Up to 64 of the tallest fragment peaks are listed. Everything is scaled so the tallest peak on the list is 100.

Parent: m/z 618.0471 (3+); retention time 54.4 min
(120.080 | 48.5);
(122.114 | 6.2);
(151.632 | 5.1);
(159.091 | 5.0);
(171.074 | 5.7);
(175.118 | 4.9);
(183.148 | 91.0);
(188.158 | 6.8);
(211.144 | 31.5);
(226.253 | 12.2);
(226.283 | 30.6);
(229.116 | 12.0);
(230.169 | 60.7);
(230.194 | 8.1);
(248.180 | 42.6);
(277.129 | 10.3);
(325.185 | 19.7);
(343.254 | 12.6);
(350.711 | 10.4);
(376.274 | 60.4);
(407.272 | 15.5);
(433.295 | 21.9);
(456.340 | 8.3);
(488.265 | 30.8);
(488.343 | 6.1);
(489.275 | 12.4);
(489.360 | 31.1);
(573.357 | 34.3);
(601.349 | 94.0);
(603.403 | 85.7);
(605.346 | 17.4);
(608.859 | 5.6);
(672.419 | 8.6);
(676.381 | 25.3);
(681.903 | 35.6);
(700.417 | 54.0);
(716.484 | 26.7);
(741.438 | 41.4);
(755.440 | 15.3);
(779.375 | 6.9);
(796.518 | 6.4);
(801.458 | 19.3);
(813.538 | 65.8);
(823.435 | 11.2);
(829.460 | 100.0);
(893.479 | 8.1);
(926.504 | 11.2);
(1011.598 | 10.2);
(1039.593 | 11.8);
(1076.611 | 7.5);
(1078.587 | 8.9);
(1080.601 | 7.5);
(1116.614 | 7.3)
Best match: (+229.16)-SGGGIVEPIPLNIK(+229.16) (confident, 99%)
Modified residues: a TMT 6/10/11-plex tag on the N-terminus and a TMT 6/10/11-plex tag on K14 | Elemental formula: C79[13C]8H148N18[15N]2O23 | Calculated mass: 1851.1235 Da | Mass error: -2.2 ppm | Share of listed intensity explained: 64% | Backbone bonds with an ion: 10 of 13 | Organism: Homo sapiens | Precursor neutral mass: 1851.119 Da
Fragment ions: 376.274 = y1; 489.360 = y2; 603.403 = y3; 716.484 = y4; 813.538 = y5; 407.272 = y5(2+); 488.265 = b4; 601.349 = b5; 700.417 = b6; 829.460 = b7; 926.504 = b8; 1039.593 = b9; 573.357 = a5; 672.419 = a6; 1011.598 = a9; 183.148 = internal PI-CO; 211.144 = internal PI; 229.116 = internal VE; 325.185 = internal PLN; 230.169 = intact tag

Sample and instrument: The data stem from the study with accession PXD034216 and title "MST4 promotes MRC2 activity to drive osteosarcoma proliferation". This sample is of Homo sapiens origin. Conditions of this sample: strain: SaOS-2; material: osteosarcoma cells; tmt mix: MST4 overexpression and empty vector control, three replicates each. Digestion enzyme: trypsin. MS instrument: Orbitrap Fusion | fragmentation: HCD.